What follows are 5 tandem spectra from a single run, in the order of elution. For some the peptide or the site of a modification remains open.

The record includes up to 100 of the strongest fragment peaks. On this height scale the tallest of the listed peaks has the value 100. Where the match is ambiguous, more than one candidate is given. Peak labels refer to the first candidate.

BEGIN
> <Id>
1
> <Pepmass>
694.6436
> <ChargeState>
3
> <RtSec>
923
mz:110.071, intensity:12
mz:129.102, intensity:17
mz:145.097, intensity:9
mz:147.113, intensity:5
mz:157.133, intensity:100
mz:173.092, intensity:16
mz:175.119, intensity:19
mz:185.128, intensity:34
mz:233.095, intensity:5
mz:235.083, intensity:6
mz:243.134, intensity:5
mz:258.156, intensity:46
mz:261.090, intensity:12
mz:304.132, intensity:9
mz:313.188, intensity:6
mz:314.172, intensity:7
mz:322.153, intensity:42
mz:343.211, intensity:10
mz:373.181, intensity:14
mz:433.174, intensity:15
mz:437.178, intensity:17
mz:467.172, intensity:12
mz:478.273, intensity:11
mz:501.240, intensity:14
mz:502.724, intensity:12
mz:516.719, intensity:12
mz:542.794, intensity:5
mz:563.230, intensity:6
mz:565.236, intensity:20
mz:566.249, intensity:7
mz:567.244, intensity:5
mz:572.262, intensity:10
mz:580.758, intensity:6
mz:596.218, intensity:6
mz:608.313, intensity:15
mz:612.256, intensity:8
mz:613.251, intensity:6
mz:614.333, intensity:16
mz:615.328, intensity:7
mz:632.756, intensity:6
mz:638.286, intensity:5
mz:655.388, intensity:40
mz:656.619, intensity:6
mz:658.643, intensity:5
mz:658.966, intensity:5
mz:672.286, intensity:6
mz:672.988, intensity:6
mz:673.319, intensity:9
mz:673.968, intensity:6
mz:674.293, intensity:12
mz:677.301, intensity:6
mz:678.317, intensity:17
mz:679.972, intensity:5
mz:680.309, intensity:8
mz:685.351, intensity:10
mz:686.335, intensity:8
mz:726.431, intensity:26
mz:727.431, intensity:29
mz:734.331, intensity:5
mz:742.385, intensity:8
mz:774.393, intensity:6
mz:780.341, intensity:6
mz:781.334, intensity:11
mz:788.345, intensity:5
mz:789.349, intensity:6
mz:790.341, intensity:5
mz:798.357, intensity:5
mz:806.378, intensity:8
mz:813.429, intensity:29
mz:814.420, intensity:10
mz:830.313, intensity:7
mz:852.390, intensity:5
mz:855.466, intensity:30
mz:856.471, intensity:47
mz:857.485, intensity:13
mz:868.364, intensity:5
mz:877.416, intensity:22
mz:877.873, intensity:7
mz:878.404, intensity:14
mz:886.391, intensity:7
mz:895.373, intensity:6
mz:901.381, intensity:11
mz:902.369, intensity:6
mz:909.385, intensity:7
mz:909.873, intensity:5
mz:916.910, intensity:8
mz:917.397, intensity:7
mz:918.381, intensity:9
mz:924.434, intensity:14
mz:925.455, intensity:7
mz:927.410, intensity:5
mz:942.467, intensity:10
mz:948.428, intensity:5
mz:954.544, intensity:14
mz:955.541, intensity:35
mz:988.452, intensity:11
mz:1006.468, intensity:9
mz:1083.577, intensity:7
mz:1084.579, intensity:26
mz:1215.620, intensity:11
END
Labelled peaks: y1 = 175.119; y2 = 322.153; y3 = 437.178; y4 = 565.236; y5 = 678.317; y6 = 806.378; y7 = 877.416; y8 = 1006.468; y9++ = 572.262; b2 = 185.128; b3 = 314.172; b4 = 467.172; b5 = 596.218; y2-CH4SO = 258.156; y3-CH4SO = 373.181; y4-CH4SO = 501.240; y6-CH4SO = 742.385; y6-NH3 = 789.349; y8-CH4SO = 942.467; y8-H2O = 988.452; a2 = 157.133; internal AQI = 313.188; imm H = 110.071
Proposed peptides:
#1 ALEEETKNHEAQIQDM[Oxidation]R, carrying an aluminium ion in place of three protons (+23.958 Da) at an undetermined site: 0.90

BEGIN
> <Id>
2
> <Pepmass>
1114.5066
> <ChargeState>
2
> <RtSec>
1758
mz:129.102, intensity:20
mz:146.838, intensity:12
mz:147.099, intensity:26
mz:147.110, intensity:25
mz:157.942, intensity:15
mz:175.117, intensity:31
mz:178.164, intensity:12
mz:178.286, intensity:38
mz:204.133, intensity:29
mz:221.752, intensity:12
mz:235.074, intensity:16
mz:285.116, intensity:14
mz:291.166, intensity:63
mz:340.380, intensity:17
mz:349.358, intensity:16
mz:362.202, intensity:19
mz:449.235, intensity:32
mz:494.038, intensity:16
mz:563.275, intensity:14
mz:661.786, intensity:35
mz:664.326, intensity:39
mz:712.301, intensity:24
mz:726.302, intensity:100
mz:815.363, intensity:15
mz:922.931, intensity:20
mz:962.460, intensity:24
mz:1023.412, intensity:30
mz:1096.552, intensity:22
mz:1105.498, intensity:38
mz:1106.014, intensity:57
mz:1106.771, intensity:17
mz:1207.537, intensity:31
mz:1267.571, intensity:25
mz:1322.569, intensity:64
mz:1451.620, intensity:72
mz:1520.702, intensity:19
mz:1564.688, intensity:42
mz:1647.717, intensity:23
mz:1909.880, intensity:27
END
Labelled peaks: y2 = 204.133; y3 = 291.166; y4 = 362.202; y5 = 449.235; y6 = 563.275; y7 = 664.326; b8 = 1023.412; b10 = 1207.537; b11 = 1322.569; b11++ = 661.786; b12 = 1451.620; b12++ = 726.302; b13 = 1564.688; y1-H2O = 129.102; y17-H2O++ = 922.931; b14-H2O = 1647.717; precursor-H2O++ = 1105.498
Proposed peptides:
#1 [Formyl]-HAEQERDELADEITNSASGK: 0.45

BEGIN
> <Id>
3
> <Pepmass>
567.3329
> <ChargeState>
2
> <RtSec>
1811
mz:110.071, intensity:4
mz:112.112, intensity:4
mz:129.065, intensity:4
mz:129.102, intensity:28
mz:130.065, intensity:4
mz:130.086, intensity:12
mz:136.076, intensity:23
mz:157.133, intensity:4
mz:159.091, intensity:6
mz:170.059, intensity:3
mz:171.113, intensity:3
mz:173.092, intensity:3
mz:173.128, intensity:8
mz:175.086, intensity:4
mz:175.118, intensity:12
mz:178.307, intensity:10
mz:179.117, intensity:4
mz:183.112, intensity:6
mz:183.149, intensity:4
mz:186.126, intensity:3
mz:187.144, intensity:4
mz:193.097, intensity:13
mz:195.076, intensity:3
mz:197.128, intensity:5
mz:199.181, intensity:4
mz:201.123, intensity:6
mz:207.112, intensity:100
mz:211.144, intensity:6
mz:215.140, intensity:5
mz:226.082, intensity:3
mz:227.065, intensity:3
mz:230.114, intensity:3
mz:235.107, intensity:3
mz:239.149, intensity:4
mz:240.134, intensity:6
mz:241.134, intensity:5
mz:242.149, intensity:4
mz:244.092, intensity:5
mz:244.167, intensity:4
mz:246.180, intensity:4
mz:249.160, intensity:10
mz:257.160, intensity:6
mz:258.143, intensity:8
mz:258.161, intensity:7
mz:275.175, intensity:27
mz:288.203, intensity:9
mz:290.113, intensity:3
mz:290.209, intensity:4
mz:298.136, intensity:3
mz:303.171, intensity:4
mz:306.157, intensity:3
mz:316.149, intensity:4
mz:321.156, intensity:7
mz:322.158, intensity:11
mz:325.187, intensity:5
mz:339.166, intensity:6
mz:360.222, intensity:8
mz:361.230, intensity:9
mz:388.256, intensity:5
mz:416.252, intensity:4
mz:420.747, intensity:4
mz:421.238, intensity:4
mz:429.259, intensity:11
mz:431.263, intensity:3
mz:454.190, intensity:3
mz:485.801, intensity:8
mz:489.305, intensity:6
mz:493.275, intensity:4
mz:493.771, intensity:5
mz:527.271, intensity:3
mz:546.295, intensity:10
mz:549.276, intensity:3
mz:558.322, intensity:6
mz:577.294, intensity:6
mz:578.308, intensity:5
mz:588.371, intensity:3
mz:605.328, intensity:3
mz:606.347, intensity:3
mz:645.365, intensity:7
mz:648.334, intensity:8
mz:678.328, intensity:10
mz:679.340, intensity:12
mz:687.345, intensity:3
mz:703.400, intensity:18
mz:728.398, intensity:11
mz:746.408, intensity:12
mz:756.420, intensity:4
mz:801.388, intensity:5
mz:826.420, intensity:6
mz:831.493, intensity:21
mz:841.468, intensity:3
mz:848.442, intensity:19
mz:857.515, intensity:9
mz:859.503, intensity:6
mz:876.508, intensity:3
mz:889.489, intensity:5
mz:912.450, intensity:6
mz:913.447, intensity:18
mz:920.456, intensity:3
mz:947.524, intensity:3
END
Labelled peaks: y2 = 275.175; y3 = 388.256; y4 = 489.305; y5 = 588.371; y6 = 703.400; y7 = 831.493; y7++ = 416.252; b2 = 303.171; b3 = 431.263; b4 = 546.295; b5 = 645.365; b6 = 746.408; b7 = 859.503; y1-H2O = 129.102; y1-NH3 = 130.086; y2-H2O = 257.160; y2-NH3 = 258.143; b6-H2O = 728.398; b7-H2O = 841.468; b7-H2O++ = 421.238; precursor-H2O++ = 558.322; internal DVT = 316.149; imm Y = 136.076
Proposed peptides:
#1 [Delta:H(2)C(2)]-YLKDVTLQK: 0.60

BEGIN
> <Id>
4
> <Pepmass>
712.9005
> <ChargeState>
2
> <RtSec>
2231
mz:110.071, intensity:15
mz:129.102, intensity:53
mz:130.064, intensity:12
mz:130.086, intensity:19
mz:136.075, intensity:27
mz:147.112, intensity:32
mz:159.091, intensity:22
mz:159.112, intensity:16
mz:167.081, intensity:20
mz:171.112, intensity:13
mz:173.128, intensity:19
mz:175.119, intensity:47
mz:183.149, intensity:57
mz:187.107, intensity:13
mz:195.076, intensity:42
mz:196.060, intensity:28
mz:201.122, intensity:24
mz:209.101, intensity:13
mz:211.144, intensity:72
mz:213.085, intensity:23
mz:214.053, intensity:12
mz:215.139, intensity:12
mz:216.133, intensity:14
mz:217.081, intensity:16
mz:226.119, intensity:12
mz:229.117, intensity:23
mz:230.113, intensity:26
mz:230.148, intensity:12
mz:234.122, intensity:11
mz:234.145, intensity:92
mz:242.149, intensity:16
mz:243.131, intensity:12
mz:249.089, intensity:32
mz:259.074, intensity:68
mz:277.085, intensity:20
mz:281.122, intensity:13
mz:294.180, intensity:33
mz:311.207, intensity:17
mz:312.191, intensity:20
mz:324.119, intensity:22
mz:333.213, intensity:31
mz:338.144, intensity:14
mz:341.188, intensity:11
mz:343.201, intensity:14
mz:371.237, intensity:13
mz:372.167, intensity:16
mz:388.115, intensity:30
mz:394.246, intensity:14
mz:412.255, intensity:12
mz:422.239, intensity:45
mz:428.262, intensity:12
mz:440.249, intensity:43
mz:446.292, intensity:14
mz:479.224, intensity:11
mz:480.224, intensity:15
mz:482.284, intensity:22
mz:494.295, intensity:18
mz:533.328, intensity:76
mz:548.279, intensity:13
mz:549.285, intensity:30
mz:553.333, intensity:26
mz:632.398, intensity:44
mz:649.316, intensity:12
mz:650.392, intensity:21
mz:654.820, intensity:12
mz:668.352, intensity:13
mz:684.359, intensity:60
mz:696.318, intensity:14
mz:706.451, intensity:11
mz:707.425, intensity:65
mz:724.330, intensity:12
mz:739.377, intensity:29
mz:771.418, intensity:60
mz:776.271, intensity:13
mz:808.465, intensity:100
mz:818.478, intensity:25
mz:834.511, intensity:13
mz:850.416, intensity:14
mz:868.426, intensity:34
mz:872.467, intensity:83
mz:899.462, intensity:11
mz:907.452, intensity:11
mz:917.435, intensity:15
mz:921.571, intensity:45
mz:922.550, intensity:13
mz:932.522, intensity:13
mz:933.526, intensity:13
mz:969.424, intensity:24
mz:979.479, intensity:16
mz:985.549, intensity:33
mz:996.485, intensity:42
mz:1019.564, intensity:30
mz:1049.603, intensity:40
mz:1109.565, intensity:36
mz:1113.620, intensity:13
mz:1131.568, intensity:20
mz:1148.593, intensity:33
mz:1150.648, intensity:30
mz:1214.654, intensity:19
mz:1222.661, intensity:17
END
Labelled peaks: y1 = 175.119; y3 = 371.237; y7 = 771.418; y8 = 872.467; y9 = 985.549; y10 = 1113.620; y11 = 1214.654; b2 = 211.144; b3 = 312.191; b4 = 440.249; b5 = 553.333; b8 = 808.465; y7-CH4SO = 707.425; y10-CH4SO = 1049.603; b3-H2O = 294.180; b4-H2O = 422.239; a2 = 183.149; a4 = 412.255
Proposed peptides:
#1 [Delta:H(2)C(2)]-LATQLTGPVM[Oxidation]PVR: 0.90
Modifications: an acetaldehyde adduct on the N-terminus and oxidation on M10
Residues whose order the peaks leave open: L1-A2, G7-P8, V9-M10, P11-V12

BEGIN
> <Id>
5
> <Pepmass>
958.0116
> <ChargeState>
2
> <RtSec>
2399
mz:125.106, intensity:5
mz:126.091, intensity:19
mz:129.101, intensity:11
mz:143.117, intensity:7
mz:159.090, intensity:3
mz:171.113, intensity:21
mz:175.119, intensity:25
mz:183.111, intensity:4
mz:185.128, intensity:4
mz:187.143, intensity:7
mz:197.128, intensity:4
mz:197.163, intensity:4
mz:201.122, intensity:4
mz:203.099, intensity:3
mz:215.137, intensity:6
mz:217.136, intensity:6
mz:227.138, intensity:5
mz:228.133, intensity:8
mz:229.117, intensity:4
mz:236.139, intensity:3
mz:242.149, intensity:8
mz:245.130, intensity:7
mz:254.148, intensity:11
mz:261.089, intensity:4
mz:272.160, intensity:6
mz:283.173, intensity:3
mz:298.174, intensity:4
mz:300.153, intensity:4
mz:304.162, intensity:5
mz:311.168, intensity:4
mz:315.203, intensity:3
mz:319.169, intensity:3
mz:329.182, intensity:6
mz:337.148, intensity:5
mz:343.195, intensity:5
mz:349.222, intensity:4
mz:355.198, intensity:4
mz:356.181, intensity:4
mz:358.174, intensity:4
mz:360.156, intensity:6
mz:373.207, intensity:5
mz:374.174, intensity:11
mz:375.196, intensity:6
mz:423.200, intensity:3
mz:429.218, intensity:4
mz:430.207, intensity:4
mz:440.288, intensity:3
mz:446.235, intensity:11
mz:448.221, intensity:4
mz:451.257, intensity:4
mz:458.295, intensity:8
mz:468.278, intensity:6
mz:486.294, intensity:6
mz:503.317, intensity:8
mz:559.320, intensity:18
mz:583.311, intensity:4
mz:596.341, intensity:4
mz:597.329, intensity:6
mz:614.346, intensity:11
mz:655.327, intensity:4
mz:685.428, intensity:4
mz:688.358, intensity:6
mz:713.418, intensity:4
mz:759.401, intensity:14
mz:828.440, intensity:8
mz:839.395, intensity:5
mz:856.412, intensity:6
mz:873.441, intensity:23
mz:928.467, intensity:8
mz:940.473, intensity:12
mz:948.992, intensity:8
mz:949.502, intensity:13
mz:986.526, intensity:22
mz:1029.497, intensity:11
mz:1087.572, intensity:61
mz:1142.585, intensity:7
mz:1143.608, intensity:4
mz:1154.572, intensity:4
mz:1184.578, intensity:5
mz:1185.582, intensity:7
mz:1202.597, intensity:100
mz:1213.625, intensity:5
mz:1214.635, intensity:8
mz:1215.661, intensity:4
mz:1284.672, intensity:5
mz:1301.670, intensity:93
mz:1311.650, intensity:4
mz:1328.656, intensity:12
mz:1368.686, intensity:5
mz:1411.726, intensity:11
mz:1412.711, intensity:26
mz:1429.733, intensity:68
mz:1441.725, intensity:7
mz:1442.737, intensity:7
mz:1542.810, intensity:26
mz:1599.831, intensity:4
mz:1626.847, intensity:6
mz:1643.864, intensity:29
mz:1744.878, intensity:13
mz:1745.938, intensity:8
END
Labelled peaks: y1 = 175.119; y2 = 304.162; y3 = 375.196; y4 = 446.235; y5 = 559.320; y6 = 688.358; y7 = 759.401; y8 = 873.441; y9 = 986.526; y10 = 1087.572; y11 = 1202.597; y12 = 1301.670; y13 = 1429.733; y14 = 1542.810; y15 = 1643.864; b1 = 171.113; b2 = 272.160; b3 = 373.207; b4 = 486.294; b5 = 614.346; b6 = 713.418; b7 = 828.440; y3-NH3 = 358.174; y8-NH3 = 856.412; y11-H2O = 1184.578; y11-NH3 = 1185.582; y13-H2O = 1411.726; y13-NH3 = 1412.711; y15-NH3 = 1626.847; b2-H2O = 254.148; b3-H2O = 355.198; b3-NH3 = 356.181; b4-H2O = 468.278; b5-H2O = 596.341; b5-NH3 = 597.329; a1 = 143.117; a4 = 458.295; a6 = 685.428; precursor-H2O++ = 948.992; precursor-NH3++ = 949.502; internal LA = 185.128; internal TL-CO = 187.143; internal TL-H2O = 197.128; internal TL = 215.137; internal QV = 228.133; internal LQ = 242.149; internal TLN-H2O = 311.168; internal TLN = 329.182; internal TLQ = 343.195
Proposed peptides:
#1 [Acetyl]-KTTLQVDTLNAELAAER: 0.85
Modifications: acetylation on the N-terminus
Residues whose order the peaks leave open: none

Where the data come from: Cleavage enzyme: trypsin. Fragmentation by HCD; spectra measured on Orbitrap Fusion Lumos.